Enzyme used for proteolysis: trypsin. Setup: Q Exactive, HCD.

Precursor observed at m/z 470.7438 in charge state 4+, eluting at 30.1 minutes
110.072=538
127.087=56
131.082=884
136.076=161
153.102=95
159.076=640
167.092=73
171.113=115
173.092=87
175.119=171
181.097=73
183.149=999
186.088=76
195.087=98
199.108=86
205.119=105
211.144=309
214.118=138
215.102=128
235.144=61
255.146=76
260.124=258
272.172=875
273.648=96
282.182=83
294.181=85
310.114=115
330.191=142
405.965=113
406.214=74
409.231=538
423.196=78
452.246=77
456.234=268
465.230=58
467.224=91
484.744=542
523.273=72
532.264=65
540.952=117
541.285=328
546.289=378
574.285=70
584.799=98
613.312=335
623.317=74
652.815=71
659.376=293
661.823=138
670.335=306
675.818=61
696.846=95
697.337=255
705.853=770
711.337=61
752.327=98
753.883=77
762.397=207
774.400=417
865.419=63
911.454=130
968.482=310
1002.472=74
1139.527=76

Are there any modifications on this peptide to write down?
No, there is none to report.

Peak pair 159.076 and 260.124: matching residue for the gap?
Measured gap 101.048 versus residue mass 101.048: a match to threonine (T).

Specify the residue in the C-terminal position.
It is arginine (R).

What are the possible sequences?
SATPIANGSLGHDIHHPR (confidence 0.99)

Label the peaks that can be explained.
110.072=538 Imm-H
127.087=56 ?
131.082=884 a2
136.076=161 ?
153.102=95 ?
159.076=640 b2
167.092=73 internal-GH-CO
171.113=115 internal-LG
173.092=87 internal-AT
175.119=171 y1
181.097=73 internal-TP-H2O
183.149=999 internal-PI-CO
186.088=76 internal-AN
195.087=98 internal-GH
199.108=86 internal-TP
205.119=105 y3^2+
211.144=309 internal-PI
214.118=138 ?
215.102=128 ?
235.144=61 ?
255.146=76 y2-NH3
260.124=258 b3
272.172=875 y2
273.648=96 y4^2+
282.182=83 internal-PIA
294.181=85 ?
310.114=115 internal-GHD
330.191=142 y5^2+
405.965=113 y15^4+
406.214=74 y15^4+ isotope
409.231=538 y3
423.196=78 internal-LGHD
452.246=77 b5-H2O
456.234=268 y7^2+
465.230=58 ?
467.224=91 ?
484.744=542 y8^2+
523.273=72 ?
532.264=65 ?
540.952=117 y15^3+
541.285=328 y9^2+
546.289=378 y4
574.285=70 ?
584.799=98 y10^2+
613.312=335 y11^2+
623.317=74 ?
652.815=71 ?
659.376=293 y5
661.823=138 y12-NH3^2+
670.335=306 y12^2+
675.818=61 ?
696.846=95 y13-H2O^2+
697.337=255 y13-NH3^2+
705.853=770 y13^2+
711.337=61 ?
752.327=98 ?
753.883=77 y14-NH3^2+
762.397=207 y14^2+
774.400=417 y6
865.419=63 ?
911.454=130 y7
968.482=310 y8
1002.472=74 ?
1139.527=76 ?